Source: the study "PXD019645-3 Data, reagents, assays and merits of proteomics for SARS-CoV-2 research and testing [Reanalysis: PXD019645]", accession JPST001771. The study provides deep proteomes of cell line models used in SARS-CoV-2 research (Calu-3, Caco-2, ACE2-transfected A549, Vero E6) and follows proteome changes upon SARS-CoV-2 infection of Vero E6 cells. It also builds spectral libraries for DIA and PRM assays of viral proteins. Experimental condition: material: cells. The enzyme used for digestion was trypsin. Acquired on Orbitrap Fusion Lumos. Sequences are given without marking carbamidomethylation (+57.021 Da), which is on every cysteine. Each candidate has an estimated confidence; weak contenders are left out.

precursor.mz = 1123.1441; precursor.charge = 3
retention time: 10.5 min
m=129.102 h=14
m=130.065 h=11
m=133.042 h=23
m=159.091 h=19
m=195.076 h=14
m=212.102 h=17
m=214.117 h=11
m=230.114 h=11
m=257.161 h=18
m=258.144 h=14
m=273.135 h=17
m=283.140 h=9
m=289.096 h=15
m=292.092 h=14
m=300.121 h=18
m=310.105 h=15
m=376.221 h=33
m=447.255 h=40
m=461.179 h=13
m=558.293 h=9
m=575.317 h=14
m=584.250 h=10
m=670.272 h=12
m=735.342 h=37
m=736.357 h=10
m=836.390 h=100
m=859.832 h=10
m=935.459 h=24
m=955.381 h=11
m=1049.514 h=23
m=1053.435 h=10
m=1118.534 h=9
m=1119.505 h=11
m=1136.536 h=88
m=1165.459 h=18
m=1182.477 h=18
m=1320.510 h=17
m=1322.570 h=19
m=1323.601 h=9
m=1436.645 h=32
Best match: NPDSGTMNHVESSMCAGGVNWSNVTCQATQK (high)
Formula: C134H211N43O51S4
Monoisotopic mass: 3366.4122 Da
Precursor mass error: -0.5 ppm
Intensity explained: 84%
Residues the ladder does not order: N1-P2, D3-V10, S12-A16, G17-V19, N20-W21, T29-K31
Fragment annotation: 129.10 [y(1)-18] | 133.04 [imm(C(cam))] | 159.09 [imm(W)] | 195.08 [b(2)-17] | 212.10 [b(2)] | 214.12 [internal VN] | 230.11 [internal TQ] | 257.16 [y(2)-18] | 258.14 [y(2)-17] | 289.10 [internal CQ] | 300.12 [internal PDS] | 310.11 [b(3)-17] | 376.22 [y(3)] | 447.26 [y(4)] | 461.18 [internal TCQA] | 558.29 [y(5)-17] | 575.32 [y(5)] | 670.27 [b(13)-17(2+)] | 735.34 [y(6)] | 836.39 [y(7)] | 859.83 [b(16)(2+)] | 935.46 [y(8)] | 1049.51 [y(9)] | 1053.44 [b(10)] | 1118.53 [y(10)-18] | 1119.51 [y(10)-17] | 1136.54 [y(10)] | 1165.46 [b(11)-17] | 1182.48 [b(11)] | 1436.65 [y(12)]